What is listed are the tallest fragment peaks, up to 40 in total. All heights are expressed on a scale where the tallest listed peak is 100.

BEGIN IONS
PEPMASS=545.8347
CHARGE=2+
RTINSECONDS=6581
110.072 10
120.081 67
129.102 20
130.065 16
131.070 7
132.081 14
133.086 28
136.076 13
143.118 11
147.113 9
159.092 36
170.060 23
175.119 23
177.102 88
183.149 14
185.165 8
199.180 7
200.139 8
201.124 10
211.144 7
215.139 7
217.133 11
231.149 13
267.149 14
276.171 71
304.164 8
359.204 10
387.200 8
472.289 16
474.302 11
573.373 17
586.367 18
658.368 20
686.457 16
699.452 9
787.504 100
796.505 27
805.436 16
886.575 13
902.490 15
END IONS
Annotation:
ion	m/z
y(1)	175.119
y(4)	474.302
y(5)	573.373
y(6)	686.457
y(7)	787.504
y(8)	886.575
b(2)	304.164
b(3)-H2O	387.200
a(1)	177.102
a(2)	276.171
internal VT	201.124
internal TL	215.139
F immonium	120.081
Possible identities:
1. [Carbamidomethyl]-FVTLVSLVR (prob. 85%)
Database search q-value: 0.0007
Order taken from the database: S6-V8

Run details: Species of origin: Tenebrio molitor. Conditions of this sample: material: ovary; time: 1 days post-eclosion. Digest: trypsin. How were the spectra acquired? On Q Exactive HF, using HCD.